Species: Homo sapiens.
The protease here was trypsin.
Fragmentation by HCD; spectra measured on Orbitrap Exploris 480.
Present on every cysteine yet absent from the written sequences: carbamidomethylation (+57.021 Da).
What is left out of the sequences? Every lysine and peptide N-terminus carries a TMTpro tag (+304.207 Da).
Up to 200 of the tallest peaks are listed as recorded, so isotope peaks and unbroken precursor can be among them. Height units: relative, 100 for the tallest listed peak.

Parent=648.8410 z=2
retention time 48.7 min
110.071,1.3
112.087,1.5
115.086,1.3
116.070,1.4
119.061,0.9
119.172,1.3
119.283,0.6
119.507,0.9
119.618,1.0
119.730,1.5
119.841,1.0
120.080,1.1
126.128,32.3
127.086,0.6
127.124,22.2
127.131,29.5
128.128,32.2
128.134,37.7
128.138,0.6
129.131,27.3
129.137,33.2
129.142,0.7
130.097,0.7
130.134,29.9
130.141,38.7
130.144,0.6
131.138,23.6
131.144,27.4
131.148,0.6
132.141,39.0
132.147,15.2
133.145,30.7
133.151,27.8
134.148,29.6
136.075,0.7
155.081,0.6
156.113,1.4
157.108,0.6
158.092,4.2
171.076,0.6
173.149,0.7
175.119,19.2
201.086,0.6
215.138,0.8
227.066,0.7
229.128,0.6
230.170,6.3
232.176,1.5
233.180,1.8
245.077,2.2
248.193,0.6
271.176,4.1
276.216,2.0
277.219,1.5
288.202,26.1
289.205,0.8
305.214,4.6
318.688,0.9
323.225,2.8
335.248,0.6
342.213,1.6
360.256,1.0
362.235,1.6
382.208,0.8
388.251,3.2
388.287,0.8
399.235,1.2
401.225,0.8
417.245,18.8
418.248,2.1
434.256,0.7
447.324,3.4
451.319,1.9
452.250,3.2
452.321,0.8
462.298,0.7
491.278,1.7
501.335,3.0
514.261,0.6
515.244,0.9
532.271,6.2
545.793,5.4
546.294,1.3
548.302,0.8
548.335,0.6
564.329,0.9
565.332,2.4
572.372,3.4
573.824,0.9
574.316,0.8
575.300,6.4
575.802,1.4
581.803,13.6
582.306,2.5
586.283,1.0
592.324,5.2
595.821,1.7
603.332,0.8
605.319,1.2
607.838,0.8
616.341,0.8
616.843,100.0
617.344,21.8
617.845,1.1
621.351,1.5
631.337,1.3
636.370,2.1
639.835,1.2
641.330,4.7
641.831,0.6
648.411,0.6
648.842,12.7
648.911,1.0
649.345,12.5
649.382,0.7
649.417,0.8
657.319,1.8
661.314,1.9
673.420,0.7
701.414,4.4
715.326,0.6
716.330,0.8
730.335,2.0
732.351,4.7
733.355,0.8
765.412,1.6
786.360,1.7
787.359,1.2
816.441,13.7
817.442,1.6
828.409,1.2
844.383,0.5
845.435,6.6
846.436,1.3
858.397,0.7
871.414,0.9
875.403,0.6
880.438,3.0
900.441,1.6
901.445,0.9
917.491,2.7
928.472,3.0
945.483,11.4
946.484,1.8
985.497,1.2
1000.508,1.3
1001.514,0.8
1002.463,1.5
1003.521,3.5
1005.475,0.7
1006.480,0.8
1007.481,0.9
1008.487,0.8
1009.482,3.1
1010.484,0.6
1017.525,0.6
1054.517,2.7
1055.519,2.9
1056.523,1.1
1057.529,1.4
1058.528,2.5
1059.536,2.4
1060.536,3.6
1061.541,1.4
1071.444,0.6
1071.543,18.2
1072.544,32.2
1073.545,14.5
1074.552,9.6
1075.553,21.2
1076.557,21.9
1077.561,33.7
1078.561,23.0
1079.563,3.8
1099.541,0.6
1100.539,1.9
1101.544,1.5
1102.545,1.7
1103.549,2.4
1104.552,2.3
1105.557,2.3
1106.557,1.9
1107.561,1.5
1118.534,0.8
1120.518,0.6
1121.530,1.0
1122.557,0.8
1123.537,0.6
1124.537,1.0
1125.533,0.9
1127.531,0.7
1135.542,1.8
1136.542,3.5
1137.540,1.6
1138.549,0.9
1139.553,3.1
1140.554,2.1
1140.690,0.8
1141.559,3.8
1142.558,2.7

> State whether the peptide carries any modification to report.
Yes, it carries oxidation on M1.

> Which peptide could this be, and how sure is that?
M[+15.9949]LAEDELR (confident, 99%)

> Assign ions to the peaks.
m/z 175.119: y1
m/z 288.202: y2
m/z 417.245: y3
m/z 532.271: y4
m/z 661.314: y5
m/z 732.351: y6
m/z 845.435: y7
m/z 452.250: b1
m/z 565.332: b2
m/z 636.370: b3
m/z 765.412: b4
m/z 880.438: b5
m/z 1009.482: b6
m/z 1122.557: b7
m/z 157.108: y1-H2O
m/z 158.092: y1-NH3
m/z 271.176: y2-NH3
m/z 399.235: y3-H2O
m/z 514.261: y4-H2O
m/z 515.244: y4-NH3
m/z 715.326: y6-NH3
m/z 828.409: y7-NH3
m/z 501.335: b2-CH4SO
m/z 572.372: b3-CH4SO
m/z 701.414: b4-CH4SO
m/z 816.441: b5-CH4SO
m/z 945.483: b6-CH4SO
m/z 616.843: parent-CH4SO 2+
m/z 639.835: parent-H2O 2+
m/z 648.842: parent 2+
m/z 112.087: R-NH3 immonium
m/z 305.214: tag ion
m/z 126.128: tag reporter
m/z 127.124: tag reporter
m/z 127.131: tag reporter
m/z 128.128: tag reporter
m/z 128.134: tag reporter
m/z 128.138: tag reporter
m/z 129.131: tag reporter
m/z 129.137: tag reporter
m/z 129.142: tag reporter
m/z 130.134: tag reporter
m/z 130.141: tag reporter
m/z 130.144: tag reporter
m/z 131.138: tag reporter
m/z 131.144: tag reporter
m/z 131.148: tag reporter
m/z 132.141: tag reporter
m/z 132.147: tag reporter
m/z 133.145: tag reporter
m/z 133.151: tag reporter
m/z 134.148: tag reporter
m/z 289.205: y2 13C
m/z 418.248: y3 13C
m/z 617.344: parent-CH4SO 2+ 13C
m/z 617.845: parent-CH4SO 2+ 13C2
m/z 649.345: parent 2+ 13C
m/z 733.355: y6 13C
m/z 817.442: b5-CH4SO 13C
m/z 846.436: y7 13C
m/z 946.484: b6-CH4SO 13C
m/z 1010.484: b6 13C

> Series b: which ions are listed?
b1, b2, b3, b4, b5, b6 and b7.

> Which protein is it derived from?
ADP-ribosylation factor 1 (ARF1, P84077), residues 110 to 117; the same sequence is also encoded elsewhere (other genes: 1).

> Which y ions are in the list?
y1, y2, y3, y4, y5, y6 and y7.

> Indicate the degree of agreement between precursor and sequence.
-3.2 ppm, based on a calculated m/z of 648.8431.